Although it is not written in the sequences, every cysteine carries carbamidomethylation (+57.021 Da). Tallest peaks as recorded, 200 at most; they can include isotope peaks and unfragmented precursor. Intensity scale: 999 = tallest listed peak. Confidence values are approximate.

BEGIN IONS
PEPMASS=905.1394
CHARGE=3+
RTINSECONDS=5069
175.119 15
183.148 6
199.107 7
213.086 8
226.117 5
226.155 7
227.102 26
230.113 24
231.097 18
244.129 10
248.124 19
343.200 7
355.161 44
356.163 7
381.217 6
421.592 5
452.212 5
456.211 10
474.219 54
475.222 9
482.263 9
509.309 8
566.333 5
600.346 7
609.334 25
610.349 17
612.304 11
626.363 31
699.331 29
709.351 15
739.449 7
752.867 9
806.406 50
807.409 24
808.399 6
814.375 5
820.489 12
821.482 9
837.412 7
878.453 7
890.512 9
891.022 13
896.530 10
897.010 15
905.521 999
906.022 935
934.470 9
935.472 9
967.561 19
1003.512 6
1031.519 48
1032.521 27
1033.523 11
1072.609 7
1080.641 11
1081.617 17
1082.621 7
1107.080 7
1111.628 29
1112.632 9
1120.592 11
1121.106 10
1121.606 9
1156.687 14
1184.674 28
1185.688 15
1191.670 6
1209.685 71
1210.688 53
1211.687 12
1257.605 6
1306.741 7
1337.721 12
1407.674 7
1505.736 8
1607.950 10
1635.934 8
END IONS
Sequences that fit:
1. KPPSVTPIFLEPPPKEEGAPGAPEQT (confidence 0.90)
Modified residues: none | Elemental formula: C124H193N29O39 | Mass error: -1.7 ppm | Explained intensity: 16% | Backbone bonds with an ion: 11 of 25 | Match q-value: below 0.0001 | Organism: Homo sapiens | Stretches of unproven order: K1-P2, P3-V5, P7-I8, P13-A19, P20-A22, P23-E24, Q25-T26
Ions assigned: 226.117 = int. GAP | 226.155 = b2 | 230.113 = y2-H2O | 231.097 = y2-NH3 | 248.124 = y2 | 355.161 = int. PEQ | 356.163 = int. PEQ isotope | 452.212 = int. PGAPE | 456.211 = y4-H2O | 474.219 = y4 | 475.222 = y4 isotope | 482.263 = int. PPSVT | 509.309 = b5 | 610.349 = b6 | 699.331 = y7 | 752.867 = y15++ | 820.489 = b8 | 967.561 = b9 | 1080.641 = b10 | 1120.592 = b22++ | 1191.670 = b11-H2O | 1209.685 = b11 | 1210.688 = b11 isotope | 1211.687 = b11 2nd isotope | 1306.741 = b12 | 1407.674 = y14
Likely co-fragmented peptide: SVVGISRPFQIPPGSLR/2 at m/z 905.52, with 175.119 = y1 | 343.200 = b4 | 626.363 = y6 | 739.449 = y7 | 1111.628 = y10 | 1184.674 = b11

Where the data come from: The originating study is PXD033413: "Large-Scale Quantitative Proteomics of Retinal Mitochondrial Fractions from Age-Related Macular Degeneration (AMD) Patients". The sample derives from Homo sapiens. Sample details: material: retinal pigment epithelium, organelle-enriched fraction; clinical group: early AMD (Minnesota Grading System stage 2). Enzyme: trypsin. Data were collected on Orbitrap Fusion Lumos.